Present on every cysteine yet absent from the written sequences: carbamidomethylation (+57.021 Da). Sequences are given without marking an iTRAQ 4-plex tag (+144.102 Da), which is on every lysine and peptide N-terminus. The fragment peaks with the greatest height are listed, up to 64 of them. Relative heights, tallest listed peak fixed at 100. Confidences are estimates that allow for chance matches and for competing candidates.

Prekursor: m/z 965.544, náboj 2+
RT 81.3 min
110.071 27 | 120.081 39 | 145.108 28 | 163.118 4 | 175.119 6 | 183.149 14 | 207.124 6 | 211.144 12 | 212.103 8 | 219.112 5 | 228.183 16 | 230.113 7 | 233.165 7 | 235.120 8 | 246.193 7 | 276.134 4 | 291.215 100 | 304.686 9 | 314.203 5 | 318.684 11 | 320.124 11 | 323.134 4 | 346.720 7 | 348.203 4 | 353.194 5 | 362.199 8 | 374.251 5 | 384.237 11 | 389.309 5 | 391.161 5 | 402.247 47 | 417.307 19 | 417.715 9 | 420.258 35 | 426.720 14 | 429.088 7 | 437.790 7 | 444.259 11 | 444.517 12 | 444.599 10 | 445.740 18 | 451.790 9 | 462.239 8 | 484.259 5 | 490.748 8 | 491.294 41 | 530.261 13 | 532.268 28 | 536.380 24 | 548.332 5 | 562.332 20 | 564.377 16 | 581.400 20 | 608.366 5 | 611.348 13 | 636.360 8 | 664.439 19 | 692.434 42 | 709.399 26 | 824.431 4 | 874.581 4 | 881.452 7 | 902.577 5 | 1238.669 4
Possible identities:
* KFQPLFGDFAAEK (confidence 0.99)
PTMs: only the fixed ones
Calculated monoisotopic mass: 1929.0726 Da
Intensity explained: 61%
Cleavages seen: 11 of 12
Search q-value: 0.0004
Observed mass: 1929.073 Da
Peak assignments: 120.081 imm F, 145.108 tag ion, 183.149 PL-CO internal, 211.144 PL internal, 219.112 FA internal, 276.134 FQ internal, 291.215 y1, 320.124 FGD internal, 389.309 a1, 391.161 GDFA internal, 402.247 y2-H2O, 417.307 b1, 420.258 y2, 491.294 y3, 530.261 PLFGD internal, 536.380 a2, 562.332 y4, 564.377 b2, 611.348 b8++, 664.439 a3, 692.434 b3, 709.399 y5, 824.431 y6, 874.581 a5, 881.452 y7, 902.577 b5

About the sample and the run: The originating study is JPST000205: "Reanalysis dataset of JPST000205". The specimen is from Homo sapiens. Sample details: strain: HCT116; material: cells; health: colorectal cancer; itraq mix: metastatic clone (116, 117) vs non-metastatic parent clone (114, 115). Digest: trypsin. What were the spectra measured on? LTQ Orbitrap Velos.